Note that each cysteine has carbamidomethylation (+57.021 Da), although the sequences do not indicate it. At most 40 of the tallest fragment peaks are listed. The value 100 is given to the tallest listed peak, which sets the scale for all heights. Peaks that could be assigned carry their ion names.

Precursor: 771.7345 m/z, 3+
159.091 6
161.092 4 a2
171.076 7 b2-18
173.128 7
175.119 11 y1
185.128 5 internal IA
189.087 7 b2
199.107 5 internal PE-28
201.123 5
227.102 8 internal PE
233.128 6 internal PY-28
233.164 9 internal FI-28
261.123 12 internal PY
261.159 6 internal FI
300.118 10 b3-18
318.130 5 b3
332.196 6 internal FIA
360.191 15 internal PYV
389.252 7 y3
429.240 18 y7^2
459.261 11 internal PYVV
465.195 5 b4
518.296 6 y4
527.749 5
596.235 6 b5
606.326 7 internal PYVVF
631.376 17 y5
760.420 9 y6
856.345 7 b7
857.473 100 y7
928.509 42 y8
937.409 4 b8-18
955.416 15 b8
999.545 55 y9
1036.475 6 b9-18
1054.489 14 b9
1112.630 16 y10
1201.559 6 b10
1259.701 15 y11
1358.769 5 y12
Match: TSEFMPYVVFIAAPELETLR
Confidence in the match: high
Formula: C108H165N23O31S | Calculated monoisotopic mass: 2312.1763 Da | Mass error: +2.3 ppm | Share of listed intensity explained: 95% | Bond coverage: 16 of 19 | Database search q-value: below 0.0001 | Protein: Protein PALS2 (Pals2, Q9JLB0) | Location: 459-478 | Precursor neutral mass: 2312.182 Da

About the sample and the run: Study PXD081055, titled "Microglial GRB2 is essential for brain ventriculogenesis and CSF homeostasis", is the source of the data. Sample organism: Mus musculus. The enzyme used for digestion was trypsin. Spectra were acquired by HCD fragmentation; the instrument was Q Exactive Plus.